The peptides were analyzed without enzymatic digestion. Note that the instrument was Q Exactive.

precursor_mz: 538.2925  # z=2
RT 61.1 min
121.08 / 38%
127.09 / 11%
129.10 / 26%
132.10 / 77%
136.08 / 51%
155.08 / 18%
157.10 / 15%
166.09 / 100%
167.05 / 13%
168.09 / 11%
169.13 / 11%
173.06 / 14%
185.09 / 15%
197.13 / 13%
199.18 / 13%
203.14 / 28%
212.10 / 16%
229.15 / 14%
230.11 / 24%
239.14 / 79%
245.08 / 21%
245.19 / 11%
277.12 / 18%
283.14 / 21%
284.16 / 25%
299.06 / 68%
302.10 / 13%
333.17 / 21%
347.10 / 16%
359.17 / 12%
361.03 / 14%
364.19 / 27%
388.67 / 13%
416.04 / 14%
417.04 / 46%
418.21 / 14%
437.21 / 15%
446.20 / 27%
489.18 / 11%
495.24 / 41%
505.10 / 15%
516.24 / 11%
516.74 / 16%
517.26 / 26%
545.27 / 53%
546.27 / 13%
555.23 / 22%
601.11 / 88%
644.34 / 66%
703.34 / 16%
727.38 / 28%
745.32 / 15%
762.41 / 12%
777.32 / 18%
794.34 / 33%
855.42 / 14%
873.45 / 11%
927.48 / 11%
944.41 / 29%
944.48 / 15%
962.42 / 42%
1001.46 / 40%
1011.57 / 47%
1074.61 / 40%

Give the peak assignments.
  132.10 y1+
  203.14 y2+
  185.09 b2+
  446.20 b4+
  545.27 b5+
  644.34 b6+
  873.45 b8+
  944.48 b9+
  727.38 b7-H2O+
  855.42 b8-H2O+
  157.10 a2+
  418.21 a4+
  359.17 internal-PNF

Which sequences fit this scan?
#1 SPNFVVTQAL, 99%

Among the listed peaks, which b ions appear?
b2, b4, b5, b6, b8 and b9.